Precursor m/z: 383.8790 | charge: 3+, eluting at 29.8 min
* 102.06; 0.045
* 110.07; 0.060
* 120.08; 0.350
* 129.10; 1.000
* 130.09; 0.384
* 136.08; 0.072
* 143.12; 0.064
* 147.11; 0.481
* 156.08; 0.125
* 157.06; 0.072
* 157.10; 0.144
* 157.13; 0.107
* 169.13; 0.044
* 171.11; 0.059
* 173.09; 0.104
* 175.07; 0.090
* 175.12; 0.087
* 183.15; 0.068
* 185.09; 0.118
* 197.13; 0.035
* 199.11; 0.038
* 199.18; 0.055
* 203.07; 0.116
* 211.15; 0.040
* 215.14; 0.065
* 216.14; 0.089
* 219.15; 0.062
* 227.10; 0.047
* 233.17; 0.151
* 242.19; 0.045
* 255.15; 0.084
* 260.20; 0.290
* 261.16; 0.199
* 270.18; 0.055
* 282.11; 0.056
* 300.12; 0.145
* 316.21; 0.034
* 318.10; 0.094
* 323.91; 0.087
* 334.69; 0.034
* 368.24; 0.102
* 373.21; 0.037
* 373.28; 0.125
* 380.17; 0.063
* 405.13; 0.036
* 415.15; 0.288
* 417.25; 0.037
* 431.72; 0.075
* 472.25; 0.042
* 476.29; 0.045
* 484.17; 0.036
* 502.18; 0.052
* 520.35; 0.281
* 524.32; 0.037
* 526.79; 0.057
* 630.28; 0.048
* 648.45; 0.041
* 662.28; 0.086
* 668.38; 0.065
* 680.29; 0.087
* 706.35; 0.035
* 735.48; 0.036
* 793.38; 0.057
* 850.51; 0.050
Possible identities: {"SPDDSKFLLK": 0.95}
Mods: none
Chemical formula: C52H84N12O17
Monoisotopic mass: 1148.6077 Da
Precursor mass error: +6.5 ppm
Explained intensity: 70%
Bonds covered: 8 of 9
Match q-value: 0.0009
Neutral mass: 1148.615 Da
Fragment assignments: 129.10 is y1-H2O, 147.11 is y1, 130.09 is y1-NH3, 120.08 is immonium F, 260.20 is y2, 415.15 is b4, 520.35 is y4, 261.16 is int FL, 233.17 is int FL-CO, 300.12 is b3, 157.10 is a2, 373.28 is y3, 185.09 is b2, 203.07 is int DS, 368.24 is y6++, 318.10 is int DDS, 175.07 is int DS-CO, 216.14 is int SK, 380.17 is b7-H2O++, 282.11 is b3-H2O, 502.18 is b5, 850.51 is y7, 630.28 is b6, 476.29 is int SKFL, 242.19 is y2-H2O, 648.45 is y5, 484.17 is b5-H2O, 735.48 is y6, 316.21 is y5-NH3++

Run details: Recorded for this sample: run type: standard; material: synthetic tryptic peptide pool. Run on Orbitrap Fusion ETD, fragmented with HCD. Material: synthetic peptides.